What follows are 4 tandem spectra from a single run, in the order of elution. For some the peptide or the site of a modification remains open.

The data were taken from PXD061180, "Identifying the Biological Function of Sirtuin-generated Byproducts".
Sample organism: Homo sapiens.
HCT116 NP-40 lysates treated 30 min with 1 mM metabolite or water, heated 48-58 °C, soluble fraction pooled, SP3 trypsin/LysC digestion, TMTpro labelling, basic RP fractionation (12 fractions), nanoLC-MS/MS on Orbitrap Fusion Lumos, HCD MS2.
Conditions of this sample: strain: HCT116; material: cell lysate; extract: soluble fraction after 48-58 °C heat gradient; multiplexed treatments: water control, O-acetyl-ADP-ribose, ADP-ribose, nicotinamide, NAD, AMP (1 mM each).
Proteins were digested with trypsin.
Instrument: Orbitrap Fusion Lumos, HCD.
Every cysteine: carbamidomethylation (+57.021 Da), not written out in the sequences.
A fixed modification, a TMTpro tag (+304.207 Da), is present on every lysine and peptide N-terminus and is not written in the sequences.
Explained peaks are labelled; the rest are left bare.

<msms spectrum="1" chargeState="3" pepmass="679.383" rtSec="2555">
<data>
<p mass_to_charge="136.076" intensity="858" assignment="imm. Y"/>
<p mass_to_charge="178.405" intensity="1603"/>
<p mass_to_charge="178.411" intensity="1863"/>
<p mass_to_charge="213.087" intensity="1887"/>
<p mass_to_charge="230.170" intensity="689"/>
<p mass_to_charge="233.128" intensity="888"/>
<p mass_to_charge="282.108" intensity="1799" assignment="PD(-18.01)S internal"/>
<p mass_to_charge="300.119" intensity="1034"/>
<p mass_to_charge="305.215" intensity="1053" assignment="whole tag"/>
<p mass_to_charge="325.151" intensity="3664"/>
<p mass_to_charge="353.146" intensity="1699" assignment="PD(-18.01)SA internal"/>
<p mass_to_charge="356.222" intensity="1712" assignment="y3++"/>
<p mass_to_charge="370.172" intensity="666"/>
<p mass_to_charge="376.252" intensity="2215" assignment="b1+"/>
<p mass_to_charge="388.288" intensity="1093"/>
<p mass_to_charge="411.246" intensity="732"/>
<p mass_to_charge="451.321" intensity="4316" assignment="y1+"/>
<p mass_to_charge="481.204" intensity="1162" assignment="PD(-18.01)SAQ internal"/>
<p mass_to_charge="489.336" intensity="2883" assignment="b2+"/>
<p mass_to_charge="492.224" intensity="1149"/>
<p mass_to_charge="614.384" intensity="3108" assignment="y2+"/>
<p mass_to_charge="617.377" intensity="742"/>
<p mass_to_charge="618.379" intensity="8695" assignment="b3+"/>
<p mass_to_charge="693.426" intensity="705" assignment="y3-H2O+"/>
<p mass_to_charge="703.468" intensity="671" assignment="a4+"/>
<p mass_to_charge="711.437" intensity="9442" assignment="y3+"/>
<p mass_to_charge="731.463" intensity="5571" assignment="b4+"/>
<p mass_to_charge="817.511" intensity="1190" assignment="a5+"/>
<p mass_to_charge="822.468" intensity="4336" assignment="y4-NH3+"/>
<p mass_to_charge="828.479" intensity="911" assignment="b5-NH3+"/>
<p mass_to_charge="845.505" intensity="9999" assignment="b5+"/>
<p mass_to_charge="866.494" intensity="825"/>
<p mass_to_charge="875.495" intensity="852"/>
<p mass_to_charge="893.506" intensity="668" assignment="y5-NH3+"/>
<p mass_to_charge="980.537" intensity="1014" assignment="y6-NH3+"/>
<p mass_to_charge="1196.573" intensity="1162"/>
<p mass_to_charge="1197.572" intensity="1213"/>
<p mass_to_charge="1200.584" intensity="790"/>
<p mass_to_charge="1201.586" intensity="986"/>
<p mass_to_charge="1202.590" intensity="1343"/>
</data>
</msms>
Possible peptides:
1) AIEINPD(-18.01)SAQPYK: 0.55
2) AIEINPDS(-18.01)AQPYK: 0.30

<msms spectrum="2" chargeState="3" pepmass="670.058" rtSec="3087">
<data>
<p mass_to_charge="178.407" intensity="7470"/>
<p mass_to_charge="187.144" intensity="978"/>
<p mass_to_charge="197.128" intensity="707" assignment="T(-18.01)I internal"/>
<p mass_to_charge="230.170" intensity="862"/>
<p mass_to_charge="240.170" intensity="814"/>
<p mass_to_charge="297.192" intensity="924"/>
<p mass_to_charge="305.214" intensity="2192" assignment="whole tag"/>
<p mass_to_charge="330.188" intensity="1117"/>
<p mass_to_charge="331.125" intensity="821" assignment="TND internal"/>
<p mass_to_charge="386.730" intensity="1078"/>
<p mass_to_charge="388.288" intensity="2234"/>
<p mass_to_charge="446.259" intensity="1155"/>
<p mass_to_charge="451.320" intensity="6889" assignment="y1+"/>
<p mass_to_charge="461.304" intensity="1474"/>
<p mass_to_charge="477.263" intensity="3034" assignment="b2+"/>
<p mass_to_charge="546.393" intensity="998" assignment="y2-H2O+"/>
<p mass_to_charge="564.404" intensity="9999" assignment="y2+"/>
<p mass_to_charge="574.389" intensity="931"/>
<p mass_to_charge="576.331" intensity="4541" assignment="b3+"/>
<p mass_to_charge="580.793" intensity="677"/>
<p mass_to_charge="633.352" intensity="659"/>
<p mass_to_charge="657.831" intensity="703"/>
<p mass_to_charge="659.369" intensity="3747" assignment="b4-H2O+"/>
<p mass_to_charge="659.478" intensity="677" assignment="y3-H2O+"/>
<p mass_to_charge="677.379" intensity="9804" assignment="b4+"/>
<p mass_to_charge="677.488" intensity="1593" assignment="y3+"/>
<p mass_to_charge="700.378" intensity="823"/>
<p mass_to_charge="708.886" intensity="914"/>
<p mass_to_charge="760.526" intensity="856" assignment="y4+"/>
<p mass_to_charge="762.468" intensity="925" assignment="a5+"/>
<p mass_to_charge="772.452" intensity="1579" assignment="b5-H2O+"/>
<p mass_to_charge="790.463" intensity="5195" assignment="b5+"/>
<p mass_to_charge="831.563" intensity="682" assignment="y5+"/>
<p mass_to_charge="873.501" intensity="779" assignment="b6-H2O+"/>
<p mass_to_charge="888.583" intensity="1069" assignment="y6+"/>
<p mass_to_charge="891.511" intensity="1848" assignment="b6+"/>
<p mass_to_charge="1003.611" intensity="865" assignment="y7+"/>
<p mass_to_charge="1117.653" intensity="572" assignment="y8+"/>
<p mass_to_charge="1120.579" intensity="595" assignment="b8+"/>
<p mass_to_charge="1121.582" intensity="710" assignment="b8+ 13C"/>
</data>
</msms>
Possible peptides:
1) GDVTITNDGAT(-18.01)ILK: 0.90
PTMs: dehydration on T11; Calculated monoisotopic mass: 2007.1498 Da; Intensity explained: 73%

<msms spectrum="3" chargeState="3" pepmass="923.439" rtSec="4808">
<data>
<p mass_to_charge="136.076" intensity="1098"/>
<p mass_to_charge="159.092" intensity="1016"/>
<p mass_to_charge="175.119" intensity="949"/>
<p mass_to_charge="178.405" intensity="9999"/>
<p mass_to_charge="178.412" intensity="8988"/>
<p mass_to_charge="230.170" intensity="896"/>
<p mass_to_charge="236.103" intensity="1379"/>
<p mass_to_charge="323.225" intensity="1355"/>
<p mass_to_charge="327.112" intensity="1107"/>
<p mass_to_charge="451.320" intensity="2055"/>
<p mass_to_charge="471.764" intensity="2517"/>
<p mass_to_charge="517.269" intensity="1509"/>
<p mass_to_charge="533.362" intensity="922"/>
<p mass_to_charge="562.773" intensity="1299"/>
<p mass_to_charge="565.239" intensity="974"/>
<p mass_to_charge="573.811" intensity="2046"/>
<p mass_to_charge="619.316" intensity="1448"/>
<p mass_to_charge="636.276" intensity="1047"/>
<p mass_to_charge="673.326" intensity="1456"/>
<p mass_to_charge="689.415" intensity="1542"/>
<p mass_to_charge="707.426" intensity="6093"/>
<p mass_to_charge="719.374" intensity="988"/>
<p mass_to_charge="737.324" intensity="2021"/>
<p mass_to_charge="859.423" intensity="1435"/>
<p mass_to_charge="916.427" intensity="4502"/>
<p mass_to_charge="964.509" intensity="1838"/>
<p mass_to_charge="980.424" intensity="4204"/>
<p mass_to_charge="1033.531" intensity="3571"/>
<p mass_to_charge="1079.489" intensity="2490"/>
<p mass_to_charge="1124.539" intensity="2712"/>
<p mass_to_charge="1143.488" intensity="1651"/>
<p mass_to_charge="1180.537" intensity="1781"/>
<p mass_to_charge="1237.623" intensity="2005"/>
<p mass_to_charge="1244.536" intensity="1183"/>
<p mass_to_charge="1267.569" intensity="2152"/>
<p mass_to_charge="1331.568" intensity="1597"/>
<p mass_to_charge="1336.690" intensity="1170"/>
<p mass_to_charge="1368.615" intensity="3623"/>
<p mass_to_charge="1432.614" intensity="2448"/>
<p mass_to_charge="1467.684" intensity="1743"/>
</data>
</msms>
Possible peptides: unknown

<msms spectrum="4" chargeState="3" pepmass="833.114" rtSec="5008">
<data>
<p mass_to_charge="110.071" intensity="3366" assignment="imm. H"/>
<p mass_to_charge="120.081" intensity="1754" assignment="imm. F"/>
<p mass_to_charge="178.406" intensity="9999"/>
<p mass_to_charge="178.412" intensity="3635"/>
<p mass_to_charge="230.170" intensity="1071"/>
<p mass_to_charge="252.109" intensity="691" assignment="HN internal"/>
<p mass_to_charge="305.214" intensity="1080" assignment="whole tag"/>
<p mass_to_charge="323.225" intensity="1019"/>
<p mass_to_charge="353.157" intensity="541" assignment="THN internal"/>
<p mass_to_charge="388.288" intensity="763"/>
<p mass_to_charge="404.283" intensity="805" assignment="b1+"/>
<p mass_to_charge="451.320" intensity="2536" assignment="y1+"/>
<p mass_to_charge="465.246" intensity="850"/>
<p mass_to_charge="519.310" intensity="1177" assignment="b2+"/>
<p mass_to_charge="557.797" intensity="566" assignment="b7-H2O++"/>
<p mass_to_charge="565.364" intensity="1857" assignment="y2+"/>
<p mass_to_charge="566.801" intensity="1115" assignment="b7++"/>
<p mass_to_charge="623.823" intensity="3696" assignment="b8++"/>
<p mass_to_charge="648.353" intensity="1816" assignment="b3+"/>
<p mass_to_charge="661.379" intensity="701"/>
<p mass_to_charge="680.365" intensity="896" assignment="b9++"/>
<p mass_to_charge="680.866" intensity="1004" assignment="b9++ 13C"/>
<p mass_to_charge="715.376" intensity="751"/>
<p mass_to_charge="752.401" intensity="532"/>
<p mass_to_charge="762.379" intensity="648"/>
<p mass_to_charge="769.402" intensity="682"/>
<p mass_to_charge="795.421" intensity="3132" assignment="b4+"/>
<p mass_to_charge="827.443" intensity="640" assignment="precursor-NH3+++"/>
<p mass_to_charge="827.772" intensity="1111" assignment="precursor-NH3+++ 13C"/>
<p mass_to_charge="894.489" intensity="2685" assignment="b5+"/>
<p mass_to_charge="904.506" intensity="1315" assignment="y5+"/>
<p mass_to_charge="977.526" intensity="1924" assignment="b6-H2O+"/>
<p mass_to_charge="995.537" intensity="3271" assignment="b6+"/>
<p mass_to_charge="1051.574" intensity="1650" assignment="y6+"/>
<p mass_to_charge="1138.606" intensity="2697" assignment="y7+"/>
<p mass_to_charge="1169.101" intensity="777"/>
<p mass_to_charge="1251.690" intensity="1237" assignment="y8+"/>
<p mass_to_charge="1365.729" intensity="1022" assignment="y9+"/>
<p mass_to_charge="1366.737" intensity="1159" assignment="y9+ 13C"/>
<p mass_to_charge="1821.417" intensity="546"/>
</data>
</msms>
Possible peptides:
1) VDEFVTHNLSFD(-18.01)EINK: 0.50
2) VDEFVTHNLSFDE(-18.01)INK: 0.40